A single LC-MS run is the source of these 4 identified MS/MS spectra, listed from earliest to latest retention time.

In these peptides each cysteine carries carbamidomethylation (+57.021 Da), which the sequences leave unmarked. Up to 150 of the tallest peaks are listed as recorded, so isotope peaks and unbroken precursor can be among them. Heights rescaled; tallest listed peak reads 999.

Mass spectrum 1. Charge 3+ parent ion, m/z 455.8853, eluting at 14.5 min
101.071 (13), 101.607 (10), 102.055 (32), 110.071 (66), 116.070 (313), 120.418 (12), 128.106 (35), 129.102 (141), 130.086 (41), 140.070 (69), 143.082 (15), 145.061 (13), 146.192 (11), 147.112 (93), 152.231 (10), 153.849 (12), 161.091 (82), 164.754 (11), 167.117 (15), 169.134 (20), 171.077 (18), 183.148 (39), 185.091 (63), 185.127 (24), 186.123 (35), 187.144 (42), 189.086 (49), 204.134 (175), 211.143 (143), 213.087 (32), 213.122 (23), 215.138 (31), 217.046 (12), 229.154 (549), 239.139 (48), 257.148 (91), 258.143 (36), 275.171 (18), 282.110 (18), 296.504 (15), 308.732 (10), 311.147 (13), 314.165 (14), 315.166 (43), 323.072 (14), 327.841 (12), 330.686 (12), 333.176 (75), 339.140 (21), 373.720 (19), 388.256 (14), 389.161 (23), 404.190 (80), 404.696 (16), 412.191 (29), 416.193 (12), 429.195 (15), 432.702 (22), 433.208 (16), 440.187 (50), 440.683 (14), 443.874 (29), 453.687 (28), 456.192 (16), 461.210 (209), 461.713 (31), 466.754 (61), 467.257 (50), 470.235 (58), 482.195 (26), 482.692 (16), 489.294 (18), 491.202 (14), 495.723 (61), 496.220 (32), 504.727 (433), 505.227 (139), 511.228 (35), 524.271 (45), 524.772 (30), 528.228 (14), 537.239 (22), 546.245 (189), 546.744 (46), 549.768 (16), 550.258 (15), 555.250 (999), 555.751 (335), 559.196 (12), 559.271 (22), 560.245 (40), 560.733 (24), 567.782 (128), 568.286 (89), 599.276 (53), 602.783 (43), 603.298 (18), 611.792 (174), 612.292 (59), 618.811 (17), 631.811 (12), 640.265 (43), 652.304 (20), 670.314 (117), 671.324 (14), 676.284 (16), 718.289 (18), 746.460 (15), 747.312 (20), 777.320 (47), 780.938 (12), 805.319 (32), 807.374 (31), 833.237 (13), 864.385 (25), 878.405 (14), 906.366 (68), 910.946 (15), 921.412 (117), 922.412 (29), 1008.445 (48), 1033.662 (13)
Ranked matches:
- [Acetyl]-TLTSGGHAEHEGK [99%]
Cleavages seen: 12 of 12 | Protein: Cysteine-rich protein 1 (CRIP1, P50238)
Fragment ions: 147.112 is y1, 204.134 is y2, 333.176 is y3, 470.235 is y4, 599.276 is y5, 670.314 is y6, 807.374 is y7, 404.190 is y7(2+), 864.385 is y8, 432.702 is y8(2+), 921.412 is y9, 461.210 is y9(2+), 1008.445 is y10, 504.727 is y10(2+), 555.250 is y11(2+), 611.792 is y12(2+), 257.148 is b2, 559.271 is b6, 129.102 is y1-H2O, 130.086 is y1-NH3, 186.123 is y2-H2O, 315.166 is y3-H2O, 652.304 is y6-H2O, 495.723 is y10-H2O(2+), 546.245 is y11-H2O(2+), 602.783 is y12-H2O(2+), 239.139 is b2-H2O, 878.405 is b9-H2O, 116.070 is a1, 229.154 is a2, 145.061 is int(SG), 161.091 is int(TS-CO), 171.077 is int(TS-H2O), 187.144 is int(LT-CO), 189.086 is int(TS), 215.138 is int(LT), 339.140 is int(SGGH), 102.055 is E immonium, 110.071 is H immonium, 404.696 is y7(2+) M+1, 461.713 is y9(2+) M+1, 496.220 is y10-H2O(2+) M+1, 505.227 is y10(2+) M+1, 546.744 is y11-H2O(2+) M+1, 555.751 is y11(2+) M+1, 612.292 is y12(2+) M+1, 922.412 is y9 M+1

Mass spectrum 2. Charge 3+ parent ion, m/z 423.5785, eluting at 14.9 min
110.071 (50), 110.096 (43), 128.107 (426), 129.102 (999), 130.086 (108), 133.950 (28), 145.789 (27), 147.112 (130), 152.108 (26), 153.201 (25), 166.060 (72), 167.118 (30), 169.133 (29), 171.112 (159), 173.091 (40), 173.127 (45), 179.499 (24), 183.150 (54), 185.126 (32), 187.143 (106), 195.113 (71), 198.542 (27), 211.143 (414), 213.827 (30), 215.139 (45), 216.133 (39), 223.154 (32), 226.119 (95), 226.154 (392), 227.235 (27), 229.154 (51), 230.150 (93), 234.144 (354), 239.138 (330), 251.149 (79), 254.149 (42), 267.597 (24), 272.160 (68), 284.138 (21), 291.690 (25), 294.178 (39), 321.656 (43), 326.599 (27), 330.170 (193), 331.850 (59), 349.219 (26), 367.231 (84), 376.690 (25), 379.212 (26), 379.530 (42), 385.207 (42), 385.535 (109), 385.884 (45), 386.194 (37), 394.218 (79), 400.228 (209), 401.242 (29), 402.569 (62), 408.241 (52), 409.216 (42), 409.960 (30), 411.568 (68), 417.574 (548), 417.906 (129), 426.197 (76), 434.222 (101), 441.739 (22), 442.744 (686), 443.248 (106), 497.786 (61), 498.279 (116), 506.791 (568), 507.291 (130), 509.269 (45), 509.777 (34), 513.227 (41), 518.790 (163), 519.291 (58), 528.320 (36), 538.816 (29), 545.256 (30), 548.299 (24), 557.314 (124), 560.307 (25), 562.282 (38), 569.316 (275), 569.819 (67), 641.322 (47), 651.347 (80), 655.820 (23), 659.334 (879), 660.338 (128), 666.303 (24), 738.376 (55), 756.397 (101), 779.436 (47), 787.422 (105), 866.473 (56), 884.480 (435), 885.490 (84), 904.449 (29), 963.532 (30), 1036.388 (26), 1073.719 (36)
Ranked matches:
- [Acetyl]-LTKPKPQAESK [99%]
Cleavages seen: 9 of 10 | Protein: Pleiotrophin (PTN, P21246)
Fragment ions: 147.112 is y1, 234.144 is y2, 434.222 is y4, 562.282 is y5, 659.334 is y6, 330.170 is y6(2+), 787.422 is y7, 394.218 is y7(2+), 884.480 is y8, 442.744 is y8(2+), 506.791 is y9(2+), 557.314 is y10(2+), 129.102 is y1-H2O, 130.086 is y1-NH3, 216.133 is y2-H2O, 173.091 is y3-H2O(2+), 545.256 is y5-NH3, 641.322 is y6-H2O, 321.656 is y6-NH3(2+), 866.473 is y8-H2O, 497.786 is y9-H2O(2+), 498.279 is y9-NH3(2+), 239.138 is b2-H2O, 367.231 is b3-H2O, 128.107 is a1, 229.154 is a2, 417.574 is p-H2O(3+), 226.119 is int(PQ), 226.154 is int(KP), 230.150 is int(TK), 426.197 is int(PQAE), 513.227 is int(PQAES), 651.347 is int(PKPQAE), 417.906 is p-H2O(3+) M+1, 443.248 is y8(2+) M+1, 507.291 is y9(2+) M+1, 660.338 is y6 M+1, 885.490 is y8 M+1

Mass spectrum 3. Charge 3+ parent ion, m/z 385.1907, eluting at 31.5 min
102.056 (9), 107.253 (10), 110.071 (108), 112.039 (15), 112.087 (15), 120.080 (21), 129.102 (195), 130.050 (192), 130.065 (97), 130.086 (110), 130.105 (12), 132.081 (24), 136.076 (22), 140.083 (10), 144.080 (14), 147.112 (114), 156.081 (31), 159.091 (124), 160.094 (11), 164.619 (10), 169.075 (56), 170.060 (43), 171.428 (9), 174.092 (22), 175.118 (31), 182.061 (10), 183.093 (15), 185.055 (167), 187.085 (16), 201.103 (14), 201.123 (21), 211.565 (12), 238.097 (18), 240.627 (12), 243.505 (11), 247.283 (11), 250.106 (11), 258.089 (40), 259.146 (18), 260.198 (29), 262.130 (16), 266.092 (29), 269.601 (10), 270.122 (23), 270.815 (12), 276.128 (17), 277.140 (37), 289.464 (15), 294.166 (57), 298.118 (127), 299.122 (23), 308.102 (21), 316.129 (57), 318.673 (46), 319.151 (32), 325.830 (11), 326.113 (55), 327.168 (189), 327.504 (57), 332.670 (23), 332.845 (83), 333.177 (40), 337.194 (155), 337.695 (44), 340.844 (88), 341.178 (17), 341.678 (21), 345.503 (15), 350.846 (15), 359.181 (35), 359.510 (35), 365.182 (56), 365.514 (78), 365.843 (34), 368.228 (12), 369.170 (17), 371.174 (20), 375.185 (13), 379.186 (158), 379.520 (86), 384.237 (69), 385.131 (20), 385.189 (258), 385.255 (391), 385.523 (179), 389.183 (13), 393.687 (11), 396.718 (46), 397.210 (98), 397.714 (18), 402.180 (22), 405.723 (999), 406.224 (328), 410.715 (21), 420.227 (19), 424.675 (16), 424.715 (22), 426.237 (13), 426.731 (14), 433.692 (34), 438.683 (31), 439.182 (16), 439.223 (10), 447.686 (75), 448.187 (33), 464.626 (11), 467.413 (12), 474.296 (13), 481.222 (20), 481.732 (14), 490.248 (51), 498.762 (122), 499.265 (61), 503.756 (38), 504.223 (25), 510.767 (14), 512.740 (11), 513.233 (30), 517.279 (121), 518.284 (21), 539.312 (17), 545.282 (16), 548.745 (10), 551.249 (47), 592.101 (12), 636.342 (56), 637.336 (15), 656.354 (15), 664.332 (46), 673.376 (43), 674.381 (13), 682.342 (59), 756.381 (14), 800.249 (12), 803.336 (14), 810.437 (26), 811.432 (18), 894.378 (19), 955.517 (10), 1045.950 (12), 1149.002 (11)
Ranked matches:
- [Acetyl]-DWHRPCLK [99%]
Cleavages seen: 7 of 7 | Protein: Cysteine-rich protein 1 (CRIP1, P50238)
Fragment ions: 147.112 is y1, 260.198 is y2, 420.227 is y3, 517.279 is y4, 259.146 is y4(2+), 673.376 is y5, 337.194 is y5(2+), 810.437 is y6, 405.723 is y6(2+), 498.762 is y7(2+), 332.845 is y7(3+), 447.686 is b6(2+), 504.223 is b7(2+), 129.102 is y1-H2O, 130.086 is y1-NH3, 499.265 is y4-H2O, 656.354 is y5-NH3, 397.210 is y6-NH3(2+), 490.248 is y7-NH3(2+), 326.113 is b2-H2O, 438.683 is b6-H2O(2+), 130.050 is a1, 316.129 is a2, 379.186 is p-H2O(3+), 385.189 is p(3+), 258.089 is int(PC), 294.166 is int(HR), 371.174 is int(PCL), 551.249 is int(HRPC), 110.071 is H immonium, 112.087 is R-NH3 immonium, 159.091 is W immonium, 160.094 is W immonium M+1, 333.177 is y7(3+) M+1, 337.695 is y5(2+) M+1, 379.520 is p-H2O(3+) M+1, 385.523 is p(3+) M+1, 397.714 is y6-NH3(2+) M+1, 406.224 is y6(2+) M+1, 439.182 is b6-H2O(2+) M+1, 448.187 is b6(2+) M+1, 518.284 is y4 M+1, 674.381 is y5 M+1

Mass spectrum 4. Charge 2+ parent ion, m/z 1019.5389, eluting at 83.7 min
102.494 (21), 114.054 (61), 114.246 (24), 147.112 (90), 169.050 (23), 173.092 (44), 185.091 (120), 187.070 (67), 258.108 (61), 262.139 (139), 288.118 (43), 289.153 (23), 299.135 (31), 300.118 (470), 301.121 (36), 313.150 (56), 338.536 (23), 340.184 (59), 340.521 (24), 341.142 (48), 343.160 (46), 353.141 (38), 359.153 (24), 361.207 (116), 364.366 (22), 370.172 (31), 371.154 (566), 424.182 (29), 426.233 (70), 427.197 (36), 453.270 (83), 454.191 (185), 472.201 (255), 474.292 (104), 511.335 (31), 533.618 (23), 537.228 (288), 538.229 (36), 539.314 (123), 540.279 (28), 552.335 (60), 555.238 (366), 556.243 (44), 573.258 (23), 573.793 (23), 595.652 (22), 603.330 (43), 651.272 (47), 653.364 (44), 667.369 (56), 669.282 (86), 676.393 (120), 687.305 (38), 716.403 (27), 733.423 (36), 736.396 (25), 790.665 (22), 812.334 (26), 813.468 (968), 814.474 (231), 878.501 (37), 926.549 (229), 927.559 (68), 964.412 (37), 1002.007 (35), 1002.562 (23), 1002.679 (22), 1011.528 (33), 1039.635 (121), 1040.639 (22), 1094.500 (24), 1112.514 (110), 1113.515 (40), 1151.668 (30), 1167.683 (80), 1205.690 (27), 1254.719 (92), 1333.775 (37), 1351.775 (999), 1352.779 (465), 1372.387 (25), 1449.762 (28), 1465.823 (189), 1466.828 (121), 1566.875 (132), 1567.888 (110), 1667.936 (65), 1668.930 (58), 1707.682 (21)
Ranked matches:
- [Carbamyl]-AANATTNPSQLLPLELVDK [90%]
Cleavages seen: 15 of 18 | Protein: U6 snRNA-associated Sm-like protein LSm5 (LSM5, Q9Y4Y9)
Fragment ions: 147.112 is y1, 262.139 is y2, 361.207 is y3, 474.292 is y4, 603.330 is y5, 716.403 is y6, 813.468 is y7, 926.549 is y8, 1039.635 is y9, 1167.683 is y10, 1254.719 is y11, 1351.775 is y12, 676.393 is y12(2+), 1465.823 is y13, 733.423 is y13(2+), 1566.875 is y14, 1667.936 is y15, 573.258 is b6, 687.305 is b7, 1112.514 is b11, 1333.775 is y12-H2O, 669.282 is b7-H2O, 1094.500 is b11-H2O, 173.092 is int(AT), 185.091 is int(PS), 299.135 is int(NPS), 313.150 is int(TNP), 340.184 is int(PLE), 426.233 is int(PSQL), 453.270 is int(LPLE), 539.314 is int(PSQLL), 552.335 is int(PLELV), 814.474 is y7 M+1, 927.559 is y8 M+1, 1040.639 is y9 M+1, 1113.515 is b11 M+1, 1352.779 is y12 M+1, 1466.828 is y13 M+1, 1567.888 is y14 M+1, 1668.930 is y15 M+1

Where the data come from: Sample: Homo sapiens. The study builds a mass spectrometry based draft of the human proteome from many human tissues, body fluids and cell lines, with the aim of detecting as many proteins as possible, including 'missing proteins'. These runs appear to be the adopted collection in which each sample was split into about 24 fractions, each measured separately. The proteins underwent trypsin digestion. Fragmentation = HCD.